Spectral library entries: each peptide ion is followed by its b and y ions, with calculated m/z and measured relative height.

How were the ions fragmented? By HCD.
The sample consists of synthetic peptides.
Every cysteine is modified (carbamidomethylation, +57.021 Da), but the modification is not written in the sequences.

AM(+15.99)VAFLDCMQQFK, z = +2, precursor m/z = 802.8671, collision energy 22
147.113 | 11 [y1]
219.080 | 56 [b2]
294.181 | 19 [y2]
318.148 | 63 [b3]
389.185 | 56 [b4]
422.240 | 20 [y3]
536.254 | 32 [b5]
550.298 | 23 [y4]
649.338 | 31 [b6]
681.339 | 7 [y5]
693.831 | 34 [y11 2+]
764.365 | 12 [b7]
841.370 | 15 [y6]
956.396 | 77 [y7]
1055.436 | 8 [b9]
1069.480 | 70 [y8]
1183.495 | 7 [b10]
1216.549 | 100 [y9]
1287.586 | 72 [y10]
1386.654 | 50 [y11]
1458.621 | 6 [b12]

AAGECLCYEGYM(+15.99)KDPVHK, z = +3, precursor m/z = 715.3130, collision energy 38
143.081 | 57 [b2]
147.113 | 18 [y1]
200.103 | 34 [b3]
284.172 | 74 [y2]
329.146 | 9 [b4]
383.240 | 5 [y3]
480.293 | 100 [y4]
489.176 | 2 [b5]
545.771 | 6 [y9 2+]
595.320 | 16 [y5]
691.824 | 5 [y11 2+]
723.415 | 10 [y6]
771.839 | 10 [y12 2+]
828.381 | 3 [y13 2+]
870.450 | 7 [y7]
908.397 | 3 [y14 2+]
1033.514 | 2 [y8]
1090.535 | 13 [y9]
1219.578 | 6 [y10]
1382.641 | 5 [y11]

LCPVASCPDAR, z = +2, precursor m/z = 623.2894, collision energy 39
175.119 | 16 [y1]
246.156 | 100 [y2]
274.122 | 18 [b2]
458.236 | 14 [y4]
486.732 | 1 [y9 2+]
618.266 | 7 [y5]
705.298 | 27 [y6]
776.336 | 80 [y7]
875.404 | 27 [y8]
972.457 | 89 [y9]

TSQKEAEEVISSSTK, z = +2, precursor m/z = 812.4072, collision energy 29
147.113 | 31 [y1]
189.087 | 22 [b2]
248.160 | 32 [y2]
317.146 | 25 [b3]
335.193 | 26 [y3]
422.225 | 33 [y4]
445.241 | 20 [b4]
509.257 | 100 [y5]
558.283 | 12 [b10 2+]
574.283 | 55 [b5]
622.341 | 48 [y6]
645.315 | 25 [b12 2+]
645.320 | 25 [b6]
654.338 | 19 [y12 2+]
721.409 | 18 [y7]
774.363 | 10 [b7]
850.452 | 34 [y8]
903.405 | 10 [b8]
979.494 | 35 [y9]
1002.474 | 12 [b9]
1050.531 | 71 [y10]
1115.558 | 8 [b10]
1179.574 | 54 [y11]
1307.669 | 17 [y12]

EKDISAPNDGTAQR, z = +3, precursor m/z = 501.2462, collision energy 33
175.119 | 22 [y1]
187.611 | 1 [y3 2+]
238.135 | 2 [y4 2+]
258.145 | 10 [b2]
303.178 | 19 [y2]
324.159 | 1 [y6 2+]
371.193 | 2 [b7 2+]
373.172 | 11 [b3]
374.215 | 61 [y3]
381.180 | 5 [y7 2+]
429.707 | 100 [y8 2+]
465.225 | 4 [y9 2+]
475.262 | 38 [y4]
486.256 | 6 [b4]
532.284 | 100 [y5]
573.288 | 5 [b5]
644.325 | 28 [b6]
647.311 | 72 [y6]
741.378 | 1 [b7]
761.354 | 62 [y7]
855.421 | 2 [b8]
858.406 | 18 [y8]
929.444 | 1 [y9]
1016.476 | 1 [y10]

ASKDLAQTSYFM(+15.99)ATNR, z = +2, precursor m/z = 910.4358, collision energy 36
175.119 | 23 [y1]
287.171 | 8 [b3]
289.162 | 11 [y2]
390.210 | 11 [y3]
402.198 | 100 [b4]
461.247 | 14 [y4]
515.282 | 25 [b5]
586.320 | 14 [b6]
608.282 | 10 [y5]
755.350 | 11 [y6]
1005.446 | 29 [y8]
1106.494 | 31 [y9]
1234.552 | 29 [y10]
1305.589 | 34 [y11]

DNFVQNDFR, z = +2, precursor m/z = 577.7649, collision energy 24
175.119 | 4 [y1]
230.077 | 63 [b2]
276.132 | 1 [y4 2+]
322.187 | 18 [y2]
340.162 | 3 [y5 2+]
377.146 | 52 [b3]
389.696 | 2 [y6 2+]
437.214 | 5 [y3]
463.230 | 14 [y7 2+]
476.214 | 12 [b4]
520.251 | 1 [y8 2+]
551.257 | 28 [y4]
604.273 | 2 [b5]
679.316 | 100 [y5]
718.315 | 1 [b6]
778.384 | 58 [y6]
833.342 | 1 [b7]
925.453 | 23 [y7]

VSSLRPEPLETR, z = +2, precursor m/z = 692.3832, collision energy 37
175.119 | 40 [y1]
187.108 | 7 [b2]
274.140 | 5 [b3]
276.167 | 100 [y2]
385.214 | 2 [b7 2+]
421.224 | 5 [y7 2+]
433.740 | 3 [b8 2+]
543.325 | 23 [b5]
555.817 | 2 [y9 2+]
599.333 | 3 [y10 2+]
615.346 | 44 [y5]
640.378 | 2 [b6]
744.389 | 4 [y6]
769.420 | 35 [b7]
841.441 | 88 [y7]
979.557 | 16 [b9]
1108.600 | 50 [b10]
1209.647 | 3 [b11]

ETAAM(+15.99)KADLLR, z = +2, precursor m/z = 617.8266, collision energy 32
175.119 | 73 [y1]
231.098 | 15 [b2]
288.203 | 13 [y2]
302.135 | 23 [b3]
358.227 | 7 [y6 2+]
373.172 | 14 [b4]
401.287 | 56 [y3]
431.744 | 24 [y7 2+]
467.263 | 37 [y8 2+]
502.781 | 52 [y9 2+]
516.314 | 28 [y4]
553.305 | 34 [y10 2+]
587.351 | 100 [y5]
715.446 | 94 [y6]
834.366 | 7 [b8]
862.482 | 27 [y7]
933.519 | 56 [y8]
1004.556 | 56 [y9]
1105.603 | 4 [y10]

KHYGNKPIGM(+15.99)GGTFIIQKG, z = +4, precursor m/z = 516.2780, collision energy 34
204.134 | 86 [y2]
223.142 | 12 [y4 2+]
266.161 | 22 [b2]
279.684 | 12 [y5 2+]
332.193 | 39 [y3]
353.218 | 7 [y6 2+]
364.696 | 5 [b6 2+]
381.531 | 2 [b10 3+]
400.538 | 2 [b11 3+]
429.224 | 13 [b3]
445.277 | 100 [y4]
453.228 | 5 [b13 3+]
469.764 | 2 [b8 2+]
486.246 | 4 [b4]
498.275 | 5 [b9 2+]
558.361 | 42 [y5]
571.792 | 5 [b10 2+]
600.289 | 14 [b5]
600.303 | 14 [b11 2+]
628.814 | 14 [b12 2+]
679.338 | 29 [b13 2+]
705.429 | 8 [y6]
728.384 | 10 [b6]
752.872 | 27 [b14 2+]
809.414 | 4 [b15 2+]
938.521 | 4 [b8]